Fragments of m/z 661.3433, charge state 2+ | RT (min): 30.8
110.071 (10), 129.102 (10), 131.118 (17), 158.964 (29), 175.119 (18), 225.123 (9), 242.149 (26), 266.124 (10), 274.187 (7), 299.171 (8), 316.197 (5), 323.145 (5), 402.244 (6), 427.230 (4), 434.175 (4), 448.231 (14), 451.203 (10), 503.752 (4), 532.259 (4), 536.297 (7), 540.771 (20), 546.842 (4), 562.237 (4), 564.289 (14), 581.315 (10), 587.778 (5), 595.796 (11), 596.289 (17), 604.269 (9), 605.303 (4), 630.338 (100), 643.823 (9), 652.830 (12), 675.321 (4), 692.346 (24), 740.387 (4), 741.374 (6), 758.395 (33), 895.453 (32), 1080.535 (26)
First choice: LQGQHQPMQVR (prob. 99%)
Chemical formula: C55H92N20O16S
Share of listed intensity explained: 77%
Bond coverage: 8 of 10
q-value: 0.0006
Residues whose order the peaks leave open: L1-Q2, P7-M8
What each peak is: 110.071 Imm-H; 175.119 y1; 225.123 b2-NH3; 242.149 b2; 266.124 internal QH; 274.187 y2; 299.171 b3; 323.145 internal GQH; 402.244 y3; 427.230 b4; 448.231 y7++; 451.203 internal QGQH; 503.752 y8-NH3++; 532.259 y9-NH3++; 536.297 a5; 540.771 y9++; 564.289 b5; 596.289 y10-NH3++; 630.338 y5; 652.830 parent-NH3++; 675.321 b6-NH3; 692.346 b6; 741.374 y6-NH3; 758.395 y6; 895.453 y7; 1080.535 y9

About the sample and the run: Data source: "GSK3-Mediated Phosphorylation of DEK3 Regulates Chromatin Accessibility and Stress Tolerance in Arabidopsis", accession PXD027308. The sample comes from Arabidopsis thaliana. Sample conditions: material: seedling nuclei; time: 10 days old; genotype: DEK3 T313D-GFP (phospho-mimic); treatment: GFP immunoprecipitation; extract: anti-GFP pull-down of cross-linked nuclear extract. enzyme=trypsin. Instrument: Q Exactive; fragmentation: HCD.